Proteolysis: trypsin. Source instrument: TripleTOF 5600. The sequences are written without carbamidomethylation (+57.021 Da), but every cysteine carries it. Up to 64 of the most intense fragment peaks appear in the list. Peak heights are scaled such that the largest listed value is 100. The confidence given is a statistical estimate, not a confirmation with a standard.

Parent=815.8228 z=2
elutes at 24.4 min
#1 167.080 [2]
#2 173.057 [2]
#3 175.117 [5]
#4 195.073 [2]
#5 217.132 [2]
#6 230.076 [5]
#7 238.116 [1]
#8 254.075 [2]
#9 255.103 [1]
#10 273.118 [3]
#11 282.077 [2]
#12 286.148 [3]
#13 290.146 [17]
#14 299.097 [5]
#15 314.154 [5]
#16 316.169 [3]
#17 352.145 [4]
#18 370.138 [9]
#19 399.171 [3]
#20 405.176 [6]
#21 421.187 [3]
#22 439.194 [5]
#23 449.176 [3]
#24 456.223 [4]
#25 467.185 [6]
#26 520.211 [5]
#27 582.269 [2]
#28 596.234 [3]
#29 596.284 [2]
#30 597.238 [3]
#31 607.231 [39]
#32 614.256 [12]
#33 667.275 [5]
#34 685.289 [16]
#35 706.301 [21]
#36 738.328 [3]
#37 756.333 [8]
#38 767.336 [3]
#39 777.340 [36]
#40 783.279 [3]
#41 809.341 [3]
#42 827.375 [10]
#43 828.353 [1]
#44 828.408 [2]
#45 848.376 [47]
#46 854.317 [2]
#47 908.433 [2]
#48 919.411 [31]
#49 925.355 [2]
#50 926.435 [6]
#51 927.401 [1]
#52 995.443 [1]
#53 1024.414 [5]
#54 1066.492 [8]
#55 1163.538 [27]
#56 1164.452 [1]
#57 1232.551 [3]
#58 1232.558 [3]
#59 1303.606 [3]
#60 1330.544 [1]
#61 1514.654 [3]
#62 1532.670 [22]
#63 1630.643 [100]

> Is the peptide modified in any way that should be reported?
Yes, modified as follows: phosphorylation on S5.

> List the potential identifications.
1. DGGAS(ph)PFAAAVSDDDR, 0.99

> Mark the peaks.
1630.643,p+
848.376,y8+
607.231,y5+
777.340,y7+
919.411,y9+
1163.538,y11+
706.301,y6+
290.146,y2+
685.289,b8-H3PO4+
614.256,b7-H3PO4+
827.375,b10-H3PO4+
370.138,b5-H3PO4+
1066.492,y10+
756.333,b9-H3PO4+
926.435,b11-H3PO4+
467.185,b6-H3PO4+
405.176,y3+
175.117,y1+
230.076,b3+
1024.414,b11+
783.279,b8+
273.118,y2-NH3+
1303.606,y13-H3PO4+
316.169,PFA internal
1232.551,y12-H3PO4+
582.269,y11++
925.355,b10+
854.317,b9+
173.057,b2+
1330.544,y12+

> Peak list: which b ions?
b2, b3, b8, b9, b10 and b11.

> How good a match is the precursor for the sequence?
By calculation the m/z is 815.8227, which means an error of +0.1 ppm.